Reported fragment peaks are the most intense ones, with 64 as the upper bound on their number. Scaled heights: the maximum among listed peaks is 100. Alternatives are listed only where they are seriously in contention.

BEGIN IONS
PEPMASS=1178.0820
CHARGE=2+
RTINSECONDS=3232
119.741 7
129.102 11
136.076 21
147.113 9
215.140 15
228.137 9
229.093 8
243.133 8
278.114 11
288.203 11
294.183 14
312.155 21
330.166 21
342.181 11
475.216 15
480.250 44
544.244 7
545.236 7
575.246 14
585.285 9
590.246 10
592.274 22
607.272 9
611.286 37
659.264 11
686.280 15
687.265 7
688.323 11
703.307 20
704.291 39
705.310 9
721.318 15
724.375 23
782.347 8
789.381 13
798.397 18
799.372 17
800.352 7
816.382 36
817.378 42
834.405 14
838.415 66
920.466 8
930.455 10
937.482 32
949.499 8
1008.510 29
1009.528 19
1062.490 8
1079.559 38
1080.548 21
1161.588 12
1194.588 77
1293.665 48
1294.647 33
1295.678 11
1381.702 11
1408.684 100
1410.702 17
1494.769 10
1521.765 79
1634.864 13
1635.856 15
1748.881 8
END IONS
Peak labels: {"147.113": "y1 +K", "294.183": "y2 +F", "480.250": "y4 +GE", "611.286": "y5 +M", "724.375": "y6 +L", "838.415": "y7 +N", "937.482": "y8 +V", "1008.510": "y9 +A", "1079.559": "y10 +A", "1194.588": "y11 +D", "1293.665": "y12 +V", "1408.684": "y13 +D", "1521.765": "y14 +L", "1634.864": "y15 +L", "1748.881": "y16 +N", "243.133": "b2 +EL", "330.166": "b3 +S", "607.272": "b5 +YN", "721.318": "b6 +N", "834.405": "b7 +L", "1062.490": "b9 +LD", "1161.588": "b10 +V", "129.102": "y1-H2O", "920.466": "y8-NH3", "312.155": "b3-H2O", "475.216": "b4-H2O", "590.246": "b5-NH3", "703.307": "b6-H2O", "704.291": "b6-NH3", "816.382": "b7-H2O", "817.378": "b7-NH3", "930.455": "b8-NH3", "215.140": "a2", "228.137": "int(NL)", "229.093": "int(NN)", "278.114": "int(YN)", "342.181": "int(NNL)", "136.076": "imm. Y", "1635.856": "y15 M+1"}
Proposed peptide: ELSYNNLLDVDAAVNLMGEFK (99%)
Modified residues: none | Formula: C104H163N25O35S | Mass error: +1.3 ppm | Matched intensity: 76% | Cleavages seen: 17 of 20 | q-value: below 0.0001 | Stretches of unproven order: E1-L2, Y4-N5, G18-E19

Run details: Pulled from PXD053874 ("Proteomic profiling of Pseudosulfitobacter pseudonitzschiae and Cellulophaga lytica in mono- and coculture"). Organisms in this study: Cellulophaga lytica and Pseudosulfitobacter pseudonitzschiae. Cells harvested from RMAR agar plates, lysed in SDS/DTT buffer by sonication, digested using protein aggregation capture on microparticles; nano-LC (nLC1000) Orbitrap Exploris 480 data-dependent MS/MS, label-free quantification with MaxQuant. Experimental condition: material: cells from agar colonies; medium: RMAR agar (1.2% agar). Peptides were generated by digestion with trypsin. The measurements used Orbitrap Exploris 480 as the mass spectrometer and HCD for fragmentation.